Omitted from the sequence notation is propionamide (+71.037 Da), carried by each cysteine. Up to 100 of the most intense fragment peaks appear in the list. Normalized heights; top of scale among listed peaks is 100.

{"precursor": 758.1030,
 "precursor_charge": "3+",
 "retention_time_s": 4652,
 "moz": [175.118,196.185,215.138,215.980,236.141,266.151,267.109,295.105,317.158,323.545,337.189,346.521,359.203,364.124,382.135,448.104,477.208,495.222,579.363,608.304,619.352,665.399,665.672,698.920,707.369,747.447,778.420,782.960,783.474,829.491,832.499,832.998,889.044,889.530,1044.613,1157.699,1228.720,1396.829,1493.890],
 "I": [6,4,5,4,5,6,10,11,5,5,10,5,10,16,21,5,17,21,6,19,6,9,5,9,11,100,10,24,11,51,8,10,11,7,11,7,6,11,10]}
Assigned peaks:
- 175.12: y1
- 266.15: int(APP)
- 337.19: int(APPA)
- 359.20: y3
- 579.36: y10++
- 619.35: y5
- 698.92: y13++
- 747.45: y14++
- 782.96: y15++
- 829.49: y7
- 832.50: y16++
- 833.00: y16++ M+1
- 889.04: y17++
- 1044.61: y9
- 1157.70: y10
- 1228.72: b13
- 1396.83: y13
- 1493.89: y14
Best match: ASHSLLVAPPAALSKPLFIPSR (very likely)
Modifications: none
Monoisotopic mass: 2271.3103 Da
Error: -10.2 ppm
Matched intensity: 59%
Protein: Alanine--glyoxylate aminotransferase (AGXT, A7MBF1)
Protein's organism: Bos taurus
Residues whose order the peaks leave open: A1-L5, P10-A12, S14-K15, P16-L17, F18-I19, P20-S21

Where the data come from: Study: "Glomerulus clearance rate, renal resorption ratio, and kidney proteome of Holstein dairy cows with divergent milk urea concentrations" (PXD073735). Sample: Bos taurus. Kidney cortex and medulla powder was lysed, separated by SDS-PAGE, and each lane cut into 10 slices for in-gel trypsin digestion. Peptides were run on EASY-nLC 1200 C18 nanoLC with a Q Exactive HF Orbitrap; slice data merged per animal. Recorded for this sample: strain: German Holstein; material: kidney cortex and medulla; medium: total mixed ration, 15% crude protein. Enzyme: trypsin. Spectra from Q Exactive HF.